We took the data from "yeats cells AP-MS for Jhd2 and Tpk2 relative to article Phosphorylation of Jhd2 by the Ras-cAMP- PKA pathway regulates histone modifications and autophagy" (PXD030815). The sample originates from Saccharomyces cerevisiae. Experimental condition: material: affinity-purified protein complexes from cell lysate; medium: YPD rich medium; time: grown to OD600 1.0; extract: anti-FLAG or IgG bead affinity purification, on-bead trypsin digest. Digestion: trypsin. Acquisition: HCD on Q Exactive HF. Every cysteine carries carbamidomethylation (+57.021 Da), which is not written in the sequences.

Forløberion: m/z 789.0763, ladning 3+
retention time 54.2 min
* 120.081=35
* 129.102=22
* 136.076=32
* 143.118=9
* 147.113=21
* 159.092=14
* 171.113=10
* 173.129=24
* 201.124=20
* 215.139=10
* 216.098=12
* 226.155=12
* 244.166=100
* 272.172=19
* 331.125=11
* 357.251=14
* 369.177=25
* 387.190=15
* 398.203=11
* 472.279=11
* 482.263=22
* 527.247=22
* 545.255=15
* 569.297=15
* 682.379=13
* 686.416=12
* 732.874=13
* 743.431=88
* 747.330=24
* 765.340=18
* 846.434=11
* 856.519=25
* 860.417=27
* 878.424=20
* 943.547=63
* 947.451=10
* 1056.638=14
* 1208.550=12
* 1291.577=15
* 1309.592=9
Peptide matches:
1) GTGSLEGYISQDTLSIGDLTIPK, probability 99%
Elemental formula: C103H169N25O38; Monoisotopic mass: 2364.2060 Da; Explained intensity: 81%; Bonds covered: 13 of 22; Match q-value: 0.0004; Source protein: Saccharopepsin (PEP4, P07267); Protein's organism: Saccharomyces cerevisiae; Measured neutral mass: 2364.207 Da; Cleavage: one end was not made by the enzyme; Stretches of unproven order: G1-G3, S4-E6, G7-Y8, S10-D12, D18-T20
Interpreted peaks: 129.102 -> y1-H2O; 136.076 -> Imm-Y; 143.118 -> int IG-CO; 147.113 -> y1; 171.113 -> int IG; 173.129 -> int SL-CO; 201.124 -> int SL; 215.139 -> int TL; 216.098 -> b3; 226.155 -> y2-H2O; 244.166 -> y2; 331.125 -> int SQD; 357.251 -> y3; 387.190 -> int GSLE; 398.203 -> b5-H2O; 472.279 -> y9++; 527.247 -> b6-H2O; 545.255 -> b6; 686.416 -> y6; 743.431 -> y7; 747.330 -> b8-H2O; 765.340 -> b8; 856.519 -> y8; 860.417 -> b9-H2O; 878.424 -> b9; 943.547 -> y9; 947.451 -> b10-H2O; 1056.638 -> y10; 1208.550 -> b12; 1291.577 -> b13-H2O; 1309.592 -> b13